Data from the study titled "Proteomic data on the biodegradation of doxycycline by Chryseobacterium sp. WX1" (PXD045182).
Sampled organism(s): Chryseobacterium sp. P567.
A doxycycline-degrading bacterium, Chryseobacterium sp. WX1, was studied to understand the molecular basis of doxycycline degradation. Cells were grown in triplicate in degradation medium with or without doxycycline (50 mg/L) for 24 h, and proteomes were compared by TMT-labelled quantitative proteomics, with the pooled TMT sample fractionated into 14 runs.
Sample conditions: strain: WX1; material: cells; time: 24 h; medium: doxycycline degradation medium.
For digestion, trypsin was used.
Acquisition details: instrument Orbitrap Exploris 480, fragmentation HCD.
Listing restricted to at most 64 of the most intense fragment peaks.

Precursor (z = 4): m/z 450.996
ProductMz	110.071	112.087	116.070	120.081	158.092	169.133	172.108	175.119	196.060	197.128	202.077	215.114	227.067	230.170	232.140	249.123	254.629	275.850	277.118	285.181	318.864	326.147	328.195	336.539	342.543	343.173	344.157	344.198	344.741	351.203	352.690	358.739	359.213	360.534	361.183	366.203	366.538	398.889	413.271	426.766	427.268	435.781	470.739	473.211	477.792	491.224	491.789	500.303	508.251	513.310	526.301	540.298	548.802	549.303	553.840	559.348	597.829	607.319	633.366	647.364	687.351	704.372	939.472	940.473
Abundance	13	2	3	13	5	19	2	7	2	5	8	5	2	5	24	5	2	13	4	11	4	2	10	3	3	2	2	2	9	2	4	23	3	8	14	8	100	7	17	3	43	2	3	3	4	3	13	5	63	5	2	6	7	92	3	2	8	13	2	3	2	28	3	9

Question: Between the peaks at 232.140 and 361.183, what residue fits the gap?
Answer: Taking the difference yields 129.043, in agreement with glutamate (E), residue mass 129.043.

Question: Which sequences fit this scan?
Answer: [TMT6plex]-EK[TMT6plex]HEDPVFEGR
Confidence in the match: 99%
Competing matches: none

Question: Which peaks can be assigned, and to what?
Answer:
- y1, 175.12
- y2, 232.14
- y3, 361.18
- y4, 508.25
- y4++, 254.63
- y5, 607.32
- y6, 704.37
- y6++, 352.69
- b1, 359.21
- b2++, 358.74
- b3++, 427.27
- b3+++, 285.18
- b4++, 491.79
- b4+++, 328.20
- b5++, 549.30
- b5+++, 366.54
- b6++, 597.83
- b6+++, 398.89
- b7++, 647.36
- y1-NH3, 158.09
- y2-NH3, 215.11
- y3-H2O, 343.17
- y3-NH3, 344.16
- y4-NH3, 491.22
- y6-NH3, 687.35
- b5-H2O++, 540.30
- int PV-CO, 169.13
- int PV, 197.13
- int FE-CO, 249.12
- int FE, 277.12
- int PVF, 344.20
- H immonium, 110.07
- R-NH3 immonium, 112.09
- F immonium, 120.08
- intact tag, 230.17

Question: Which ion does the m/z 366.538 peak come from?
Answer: m/z 366.538, ion b5+++, the first 5 residues (EKHED), charge 3+.